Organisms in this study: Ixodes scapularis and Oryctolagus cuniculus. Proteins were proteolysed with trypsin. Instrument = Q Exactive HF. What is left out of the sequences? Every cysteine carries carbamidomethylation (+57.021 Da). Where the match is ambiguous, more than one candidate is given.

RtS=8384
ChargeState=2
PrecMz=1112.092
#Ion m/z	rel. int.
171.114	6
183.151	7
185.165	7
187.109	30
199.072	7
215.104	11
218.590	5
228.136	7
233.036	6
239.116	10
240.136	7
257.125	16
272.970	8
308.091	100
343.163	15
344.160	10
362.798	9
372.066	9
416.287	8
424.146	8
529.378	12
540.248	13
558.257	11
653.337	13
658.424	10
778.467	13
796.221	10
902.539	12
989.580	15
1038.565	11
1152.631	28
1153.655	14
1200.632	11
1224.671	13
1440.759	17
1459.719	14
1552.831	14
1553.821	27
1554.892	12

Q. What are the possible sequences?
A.
- DVQQSILDTAYSMIELGIVK	very high, 99%

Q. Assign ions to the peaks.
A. a2 (187.109), b2 (215.104), b3 (343.163), QQS internal (344.160), y4 (416.287), y5 (529.378), b5-H2O (540.248), b5 (558.257), b6-H2O (653.337), y6 (658.424), y8 (902.539), y9 (989.580), y10 (1152.631), y14 (1552.831)

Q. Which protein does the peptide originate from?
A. Putative flavonol reductase/cinnamoyl-coa reductase (A0A4D5RN44, Ixodes scapularis), residues 369 to 388 (not unique: other genes encoding it, 2).

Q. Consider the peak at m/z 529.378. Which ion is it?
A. m/z 529.378, ion y5, the last 5 residues (LGIVK), charge 1+.

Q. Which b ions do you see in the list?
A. b2, b3 and b5.

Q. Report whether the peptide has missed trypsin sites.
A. No site was missed.